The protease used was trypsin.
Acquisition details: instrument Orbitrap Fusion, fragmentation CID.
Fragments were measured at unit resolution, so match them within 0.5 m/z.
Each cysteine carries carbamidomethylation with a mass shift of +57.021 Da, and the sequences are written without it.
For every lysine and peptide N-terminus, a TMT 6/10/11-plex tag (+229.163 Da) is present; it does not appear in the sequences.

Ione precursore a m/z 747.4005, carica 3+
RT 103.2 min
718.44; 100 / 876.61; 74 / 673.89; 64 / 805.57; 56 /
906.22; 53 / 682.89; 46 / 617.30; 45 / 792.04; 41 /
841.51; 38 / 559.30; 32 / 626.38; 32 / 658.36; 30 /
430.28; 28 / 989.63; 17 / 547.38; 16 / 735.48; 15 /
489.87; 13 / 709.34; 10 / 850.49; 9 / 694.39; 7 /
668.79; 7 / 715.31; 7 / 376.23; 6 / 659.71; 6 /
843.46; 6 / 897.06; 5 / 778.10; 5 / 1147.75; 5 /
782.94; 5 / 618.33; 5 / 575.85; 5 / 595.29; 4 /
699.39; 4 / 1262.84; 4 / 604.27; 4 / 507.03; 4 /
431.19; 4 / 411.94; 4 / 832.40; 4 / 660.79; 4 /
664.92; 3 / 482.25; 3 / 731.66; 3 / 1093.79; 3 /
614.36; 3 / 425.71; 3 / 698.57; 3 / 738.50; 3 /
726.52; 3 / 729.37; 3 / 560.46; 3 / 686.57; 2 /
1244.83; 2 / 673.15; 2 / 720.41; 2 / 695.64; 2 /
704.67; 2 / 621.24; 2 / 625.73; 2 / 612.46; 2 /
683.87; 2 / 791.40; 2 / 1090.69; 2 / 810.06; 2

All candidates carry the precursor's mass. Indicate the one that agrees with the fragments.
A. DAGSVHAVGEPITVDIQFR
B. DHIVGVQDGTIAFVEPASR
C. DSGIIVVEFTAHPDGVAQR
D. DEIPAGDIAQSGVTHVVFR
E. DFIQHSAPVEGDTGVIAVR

B
b and y ions with a match: 4 for A, 25 for B, 2 for C, 1 for D and 3 for E.

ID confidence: very strong, 99%
Interpreted peaks: 430.28 = y4; 559.30 = y5; 658.36 = y6; 805.57 = y7; 876.61 = y8; 989.63 = y9; 1090.69 = y10; 1147.75 = y11; 482.25 = b2; 595.29 = b3; 694.39 = b4; 376.23 = b5 2+; 850.49 = b6; 489.87 = b7 2+; 547.38 = b8 2+; 575.85 = b9 2+; 626.38 = b10 2+; 682.89 = b11 2+; 718.44 = b12 2+; 792.04 = b13 2+; 841.51 = b14 2+; 906.22 = b15 2+; 673.89 = b11-H2O 2+; 709.34 = b12-H2O 2+; 431.19 = y4 iso1; 560.46 = y5 iso1